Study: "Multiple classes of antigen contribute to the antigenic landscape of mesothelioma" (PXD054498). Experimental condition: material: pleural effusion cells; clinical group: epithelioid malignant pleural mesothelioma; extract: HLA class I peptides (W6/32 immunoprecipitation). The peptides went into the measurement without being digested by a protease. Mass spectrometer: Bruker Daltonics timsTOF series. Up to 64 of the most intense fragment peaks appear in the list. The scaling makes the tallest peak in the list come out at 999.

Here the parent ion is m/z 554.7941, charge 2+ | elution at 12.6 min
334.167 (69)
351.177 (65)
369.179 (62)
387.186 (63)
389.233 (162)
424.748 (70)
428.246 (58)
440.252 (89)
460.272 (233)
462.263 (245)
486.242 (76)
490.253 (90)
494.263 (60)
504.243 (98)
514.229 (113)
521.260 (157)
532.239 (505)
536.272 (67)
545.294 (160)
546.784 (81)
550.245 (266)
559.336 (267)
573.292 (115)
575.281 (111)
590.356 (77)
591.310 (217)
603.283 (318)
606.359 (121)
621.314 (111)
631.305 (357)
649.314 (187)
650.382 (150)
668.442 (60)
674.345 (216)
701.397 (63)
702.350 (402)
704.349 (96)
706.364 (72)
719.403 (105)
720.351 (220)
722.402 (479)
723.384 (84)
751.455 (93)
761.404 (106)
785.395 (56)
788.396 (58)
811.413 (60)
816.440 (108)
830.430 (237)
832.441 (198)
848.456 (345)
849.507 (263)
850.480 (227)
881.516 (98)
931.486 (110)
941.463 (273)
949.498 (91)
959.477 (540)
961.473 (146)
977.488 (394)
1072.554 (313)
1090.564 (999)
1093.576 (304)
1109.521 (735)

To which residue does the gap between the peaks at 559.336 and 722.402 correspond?
Difference 163.066, in line with tyrosine (Y) (residue mass 163.063).

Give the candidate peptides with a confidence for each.
1. EEKYVAKEL	confident

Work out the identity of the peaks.
389.233: y3, 460.272: y4, 559.336: y5, 722.402: y6, 387.186: b3, 550.245: b4, 649.314: b5, 720.351: b6, 848.456: b7, 977.488: b8, 369.179: b3-H2O, 532.239: b4-H2O, 631.305: b5-H2O, 702.350: b6-H2O, 830.430: b7-H2O, 959.477: b8-H2O, 621.314: a5, 949.498: a8, 428.246: int(VAKE), 462.263: int(KYVA)

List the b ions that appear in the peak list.
b3, b4, b5, b6, b7 and b8.

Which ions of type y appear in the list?
y3, y4, y5 and y6.

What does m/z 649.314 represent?
Ion: b5. m/z: 649.314. Corresponds to the first 5 residues (EEKYV), charge 1+.